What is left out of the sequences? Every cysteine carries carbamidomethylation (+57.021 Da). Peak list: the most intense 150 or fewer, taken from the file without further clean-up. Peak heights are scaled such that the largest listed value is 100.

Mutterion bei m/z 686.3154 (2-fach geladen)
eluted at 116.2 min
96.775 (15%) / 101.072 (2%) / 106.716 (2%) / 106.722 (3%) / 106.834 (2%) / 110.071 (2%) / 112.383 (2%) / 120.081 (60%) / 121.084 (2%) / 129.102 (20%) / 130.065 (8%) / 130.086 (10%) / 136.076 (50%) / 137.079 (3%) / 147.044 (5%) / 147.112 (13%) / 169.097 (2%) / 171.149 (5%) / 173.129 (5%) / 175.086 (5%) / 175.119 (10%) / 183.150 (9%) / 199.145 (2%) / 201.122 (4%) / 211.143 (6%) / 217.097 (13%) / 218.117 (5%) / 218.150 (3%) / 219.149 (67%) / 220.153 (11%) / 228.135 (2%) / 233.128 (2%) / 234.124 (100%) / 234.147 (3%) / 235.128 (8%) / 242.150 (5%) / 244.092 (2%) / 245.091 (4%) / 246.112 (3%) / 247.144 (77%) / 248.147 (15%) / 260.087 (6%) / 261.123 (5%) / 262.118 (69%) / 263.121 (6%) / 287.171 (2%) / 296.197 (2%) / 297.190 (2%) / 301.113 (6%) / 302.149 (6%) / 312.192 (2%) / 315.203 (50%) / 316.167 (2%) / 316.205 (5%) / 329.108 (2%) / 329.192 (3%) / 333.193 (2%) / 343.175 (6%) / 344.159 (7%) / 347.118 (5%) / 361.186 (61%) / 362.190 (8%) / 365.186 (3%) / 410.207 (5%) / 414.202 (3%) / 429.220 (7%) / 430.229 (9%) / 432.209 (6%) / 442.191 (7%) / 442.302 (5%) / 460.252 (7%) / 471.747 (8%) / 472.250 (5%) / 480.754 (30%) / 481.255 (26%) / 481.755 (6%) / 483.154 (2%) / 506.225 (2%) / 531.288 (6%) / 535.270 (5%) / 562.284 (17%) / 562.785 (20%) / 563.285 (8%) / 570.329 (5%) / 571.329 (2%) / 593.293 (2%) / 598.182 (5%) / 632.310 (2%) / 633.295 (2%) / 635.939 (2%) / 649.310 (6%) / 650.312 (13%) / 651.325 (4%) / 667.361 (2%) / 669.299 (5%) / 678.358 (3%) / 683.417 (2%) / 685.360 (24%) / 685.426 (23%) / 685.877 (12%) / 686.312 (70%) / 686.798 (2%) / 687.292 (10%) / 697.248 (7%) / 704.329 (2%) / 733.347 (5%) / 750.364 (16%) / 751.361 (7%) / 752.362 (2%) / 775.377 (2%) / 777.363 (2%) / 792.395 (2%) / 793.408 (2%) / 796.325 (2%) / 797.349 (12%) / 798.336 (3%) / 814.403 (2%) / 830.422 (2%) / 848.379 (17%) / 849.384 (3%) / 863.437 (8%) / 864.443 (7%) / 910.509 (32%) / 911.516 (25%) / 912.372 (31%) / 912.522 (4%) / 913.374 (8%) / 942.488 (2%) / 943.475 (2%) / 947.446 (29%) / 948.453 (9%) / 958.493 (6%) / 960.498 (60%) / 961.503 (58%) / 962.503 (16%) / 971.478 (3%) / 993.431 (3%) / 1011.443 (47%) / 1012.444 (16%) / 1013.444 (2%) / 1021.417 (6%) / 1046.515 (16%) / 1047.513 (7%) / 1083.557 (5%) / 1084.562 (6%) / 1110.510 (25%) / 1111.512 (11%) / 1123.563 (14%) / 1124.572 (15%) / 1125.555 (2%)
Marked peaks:
* 147.112 = y(1) +K
* 234.147 = y(2) +S
* 593.293 = y(5) +FDP
* 650.312 = y(6) +G
* 797.349 = y(7) +M(ox)
* 912.372 = y(8) +D
* 1011.443 = y(9) +V
* 506.225 = y(9)++
* 1110.510 = y(10) +V
* 262.118 = b(2) +NF
* 361.186 = b(3) +V
* 460.252 = b(4) +V
* 129.102 = y(1)-H2O
* 130.086 = y(1)-NH3
* 733.347 = y(7)-CH4SO
* 848.379 = y(8)-CH4SO
* 947.446 = y(9)-CH4SO
* 993.431 = y(9)-H2O
* 1046.515 = y(10)-CH4SO
* 245.091 = b(2)-NH3
* 343.175 = b(3)-H2O
* 344.159 = b(3)-NH3
* 234.124 = a(2)
* 333.193 = a(3)
* 686.312 = precursor++
* 120.081 = imm. F
* 121.084 = imm. F iso1
* 235.128 = a(2) iso1
* 263.121 = b(2) iso1
* 362.190 = b(3) iso1
* 849.384 = y(8)-CH4SO iso1
* 913.374 = y(8) iso1
* 948.453 = y(9)-CH4SO iso1
* 1012.444 = y(9) iso1
* 1013.444 = y(9) iso2
* 1047.513 = y(10)-CH4SO iso1
* 1111.512 = y(10) iso1
Rank 1: NFVVDM(ox)GFDPSK
Probability: 99%
Intensity explained: 40%
Bond coverage: 8 of 11
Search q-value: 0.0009
Neutral mass: 1370.616 Da
Order not shown by the fragments: N1-F2, F8-P10

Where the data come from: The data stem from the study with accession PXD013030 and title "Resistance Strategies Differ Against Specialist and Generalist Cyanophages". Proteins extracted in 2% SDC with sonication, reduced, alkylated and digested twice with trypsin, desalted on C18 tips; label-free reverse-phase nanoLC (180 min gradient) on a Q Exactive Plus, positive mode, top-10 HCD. The sample: organism: Synechococcus; treatment: cyanophage infection. Digest: trypsin. Fragmentation type: HCD.